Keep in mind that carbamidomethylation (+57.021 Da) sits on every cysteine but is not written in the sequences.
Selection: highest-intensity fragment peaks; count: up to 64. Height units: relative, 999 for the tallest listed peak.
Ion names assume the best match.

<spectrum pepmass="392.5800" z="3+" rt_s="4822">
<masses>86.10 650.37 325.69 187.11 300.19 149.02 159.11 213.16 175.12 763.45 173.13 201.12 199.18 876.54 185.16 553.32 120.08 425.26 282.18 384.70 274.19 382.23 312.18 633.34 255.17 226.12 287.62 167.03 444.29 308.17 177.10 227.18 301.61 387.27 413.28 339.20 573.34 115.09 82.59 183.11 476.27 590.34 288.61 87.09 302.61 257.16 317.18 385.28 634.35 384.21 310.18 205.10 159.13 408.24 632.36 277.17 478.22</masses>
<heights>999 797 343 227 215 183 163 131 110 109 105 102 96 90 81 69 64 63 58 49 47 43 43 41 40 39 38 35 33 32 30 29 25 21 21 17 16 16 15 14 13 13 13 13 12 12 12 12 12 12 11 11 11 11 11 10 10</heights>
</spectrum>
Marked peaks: y1 (175.12) | y2 (312.18) | y3 (425.26) | y4 (553.32) | y4++ (277.17) | y5 (650.37) | y5++ (325.69) | y6 (763.45) | y6++ (382.23) | y7 (876.54) | b2 (201.12) | b3 (300.19) | b4 (413.28) | y3-NH3 (408.24) | y5-NH3 (633.34) | b2-H2O (183.11) | b3-H2O (282.18) | a2 (173.13) | SV-CO internal (159.11) | VL-CO internal (185.16) | SV internal (187.11) | LI-CO internal (199.18) | VL internal (213.16) | PQ internal (226.12) | LI internal (227.18) | IPQ internal (339.20) | immonium L/I (86.10)
Leading candidate: ISVLIPQLHR (99%)
Modified residues: none; Taxon: Bacillus atrophaeus; Precursor neutral mass: 1174.718 Da

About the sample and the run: Sample organism: Bacillus atrophaeus ATCC 9372. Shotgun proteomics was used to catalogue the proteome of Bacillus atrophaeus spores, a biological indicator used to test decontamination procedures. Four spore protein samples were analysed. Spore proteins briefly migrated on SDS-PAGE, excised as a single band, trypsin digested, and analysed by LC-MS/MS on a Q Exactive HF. Conditions of this sample: strain: ATCC 9372; material: spores; extract: SDS-PAGE single band, trypsin digest. The proteins underwent trypsin digestion. The instrument used was Q Exactive HF.